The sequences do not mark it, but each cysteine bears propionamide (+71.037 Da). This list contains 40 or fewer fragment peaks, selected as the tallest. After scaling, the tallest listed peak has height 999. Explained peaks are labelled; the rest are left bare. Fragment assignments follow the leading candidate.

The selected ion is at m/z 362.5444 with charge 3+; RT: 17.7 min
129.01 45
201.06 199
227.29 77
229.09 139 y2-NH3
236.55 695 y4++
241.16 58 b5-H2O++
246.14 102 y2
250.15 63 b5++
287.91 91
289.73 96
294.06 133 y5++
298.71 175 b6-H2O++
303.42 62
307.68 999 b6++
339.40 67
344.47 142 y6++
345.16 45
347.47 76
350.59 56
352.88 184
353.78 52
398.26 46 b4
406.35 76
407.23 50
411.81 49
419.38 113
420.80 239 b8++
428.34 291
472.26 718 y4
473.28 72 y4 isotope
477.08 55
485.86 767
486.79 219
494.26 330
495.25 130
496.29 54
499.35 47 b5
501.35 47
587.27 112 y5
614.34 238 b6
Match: LKGVTDPEVK
Estimated probability: 0.99
Other candidates: none
Modified residues: none; Molecular formula: C48H84N12O16; Monoisotopic mass: 1084.6128 Da; Intensity explained: 55%; Bonds covered: 4 of 9

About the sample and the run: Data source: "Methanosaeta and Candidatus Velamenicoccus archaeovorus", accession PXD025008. Metaproteomics of a methanogenic limonene-degrading enrichment culture containing Methanosaeta and the Omnitrophica (OP3) epibiont Candidatus Velamenicoccus archaeovorus, to study its predatory metabolism. Two replicate cultures were split by differential centrifugation into three cell fractions (10kS cells, 100S aggregates, 100S cells), each separated by SDS-PAGE into 10 gel slices. Protein cleavage by trypsin. Instrument and fragmentation method: LTQ Orbitrap Velos, CID. The fragment scans are low resolution (about ±0.5 m/z).